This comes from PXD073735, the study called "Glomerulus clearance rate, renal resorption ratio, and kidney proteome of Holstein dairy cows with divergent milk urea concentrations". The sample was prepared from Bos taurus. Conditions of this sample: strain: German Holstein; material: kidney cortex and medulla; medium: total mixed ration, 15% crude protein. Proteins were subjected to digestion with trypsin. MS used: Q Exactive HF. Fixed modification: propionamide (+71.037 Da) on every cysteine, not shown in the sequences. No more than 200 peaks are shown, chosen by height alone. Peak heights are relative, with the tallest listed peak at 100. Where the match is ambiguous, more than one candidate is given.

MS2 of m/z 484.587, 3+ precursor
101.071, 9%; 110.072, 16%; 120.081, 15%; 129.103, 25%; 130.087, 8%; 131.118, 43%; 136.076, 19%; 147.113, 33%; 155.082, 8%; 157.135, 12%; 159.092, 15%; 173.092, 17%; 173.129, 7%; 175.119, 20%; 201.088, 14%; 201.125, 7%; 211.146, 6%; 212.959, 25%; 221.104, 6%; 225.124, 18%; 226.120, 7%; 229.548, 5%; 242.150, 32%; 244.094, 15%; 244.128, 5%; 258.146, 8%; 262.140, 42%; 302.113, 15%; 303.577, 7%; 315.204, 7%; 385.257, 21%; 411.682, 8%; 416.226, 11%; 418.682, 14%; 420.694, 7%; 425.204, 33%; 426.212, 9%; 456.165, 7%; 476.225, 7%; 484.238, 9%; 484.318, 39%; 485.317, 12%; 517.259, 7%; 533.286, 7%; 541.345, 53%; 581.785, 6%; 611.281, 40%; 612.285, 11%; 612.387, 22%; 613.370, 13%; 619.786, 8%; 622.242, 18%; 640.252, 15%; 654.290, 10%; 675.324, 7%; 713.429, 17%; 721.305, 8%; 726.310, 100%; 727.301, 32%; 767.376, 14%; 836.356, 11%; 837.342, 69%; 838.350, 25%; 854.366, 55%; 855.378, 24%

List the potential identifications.
M(+15.99)HGGGPSVTAGVPLR
How sure: almost certain

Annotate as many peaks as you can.
y1 at 175.119, y3 at 385.257, y5 at 541.345, y6 at 612.387, y7 at 713.429, b5 at 456.165, b7 at 640.252, b9++ at 420.694, b2-CH4SO at 221.104, b7-H2O at 622.242, b8-CH4SO at 675.324, b8-H2O at 721.305, b9-H2O++ at 411.682, immonium H at 110.072
Probably co-isolated: IQDWYDK/2 at m/z 484.23, with y1 at 147.113, b2 at 242.150, y2 at 262.140, y3 at 425.204, y4 at 611.281, y5 at 726.310, y6 at 854.366